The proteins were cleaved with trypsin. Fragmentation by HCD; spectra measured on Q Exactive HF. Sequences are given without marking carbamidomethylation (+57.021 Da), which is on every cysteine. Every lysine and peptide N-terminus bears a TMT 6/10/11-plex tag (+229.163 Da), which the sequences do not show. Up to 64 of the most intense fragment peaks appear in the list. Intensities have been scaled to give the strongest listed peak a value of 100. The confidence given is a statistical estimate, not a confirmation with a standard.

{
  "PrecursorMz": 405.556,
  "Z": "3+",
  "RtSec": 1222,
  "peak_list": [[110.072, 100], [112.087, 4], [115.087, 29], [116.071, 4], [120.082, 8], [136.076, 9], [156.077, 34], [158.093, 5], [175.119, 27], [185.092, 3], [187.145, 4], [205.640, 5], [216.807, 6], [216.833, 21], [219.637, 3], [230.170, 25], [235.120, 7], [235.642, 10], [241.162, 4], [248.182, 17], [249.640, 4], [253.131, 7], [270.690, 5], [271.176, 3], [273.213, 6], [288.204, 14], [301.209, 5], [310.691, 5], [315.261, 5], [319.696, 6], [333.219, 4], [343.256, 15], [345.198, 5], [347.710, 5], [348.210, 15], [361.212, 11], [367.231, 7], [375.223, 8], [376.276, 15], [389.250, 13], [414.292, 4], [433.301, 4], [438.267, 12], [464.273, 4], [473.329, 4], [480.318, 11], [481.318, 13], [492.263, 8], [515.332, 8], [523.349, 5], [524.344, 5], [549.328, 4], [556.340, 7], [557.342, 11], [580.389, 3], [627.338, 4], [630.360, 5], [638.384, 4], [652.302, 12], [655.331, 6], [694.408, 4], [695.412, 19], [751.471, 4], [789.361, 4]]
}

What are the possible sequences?
MHSDNLLR
Confidence: 99%

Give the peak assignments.
110.072 → immonium H
175.119 → y1
230.170 → intact tag
288.204 → y2
361.212 → b1
515.332 → y4
158.093 → y1-NH3
630.360 → y5
249.640 → b2^2+
333.219 → a1
112.087 → immonium R-NH3
271.176 → y2-NH3

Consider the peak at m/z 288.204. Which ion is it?
The ion at m/z 288.204 is y2, corresponding to the last 2 residues (LR), charge 1+.

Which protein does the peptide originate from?
RCG58870, isoform CRA_b (Pknox2, A6KRM3), residues 170 to 177.

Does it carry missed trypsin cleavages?
Zero missed sites.